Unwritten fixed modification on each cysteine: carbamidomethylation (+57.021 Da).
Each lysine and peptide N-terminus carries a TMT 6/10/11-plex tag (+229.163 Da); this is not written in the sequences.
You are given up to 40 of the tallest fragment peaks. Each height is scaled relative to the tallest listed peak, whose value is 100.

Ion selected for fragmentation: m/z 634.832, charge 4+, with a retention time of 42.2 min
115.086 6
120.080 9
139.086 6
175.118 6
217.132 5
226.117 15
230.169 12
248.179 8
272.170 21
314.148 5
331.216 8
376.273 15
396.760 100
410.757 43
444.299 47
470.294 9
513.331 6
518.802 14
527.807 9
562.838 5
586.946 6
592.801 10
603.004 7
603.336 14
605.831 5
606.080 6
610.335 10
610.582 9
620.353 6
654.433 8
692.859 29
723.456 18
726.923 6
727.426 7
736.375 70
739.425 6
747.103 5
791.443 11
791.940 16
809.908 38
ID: TLPLS(+79.97)PFSLSCERPEHK
Confidence in the match: 0.99
PTMs: phosphorylation on S5; Molecular formula: C104[13C]8H181N26[15N]2O34PS; Calculated monoisotopic mass: 2535.2962 Da; Backbone bonds with an ion: 10 of 16; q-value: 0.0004; Source protein: P2R1A-PPP2R2A-interacting phosphatase regulator 1 (LOC101883815, A0A8M3AWQ6); Location: 57-73; Organism: Danio rerio
Assigned peaks: y1 = 376.27, y2 = 513.33, y4 = 739.43, y7++ = 592.80, y9++ = 692.86, y10++ = 736.38, y11++ = 809.91, b1 = 331.22, b2 = 444.30, b4 = 654.43, b5-H3PO4 = 723.46, precursor-H3PO4++++ = 610.34, immonium F = 120.08, whole tag = 230.17, precursor-H3PO4++++ iso1 = 610.58

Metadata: Taxon: Danio rerio. Conditions of this sample: material: liver; extract: IMAC phosphopeptide enrichment; tmt mix: wild type and elovl6 knockout livers. The proteins underwent trypsin digestion. Mass spectrometer: Q Exactive Plus. Fragmentation method: HCD.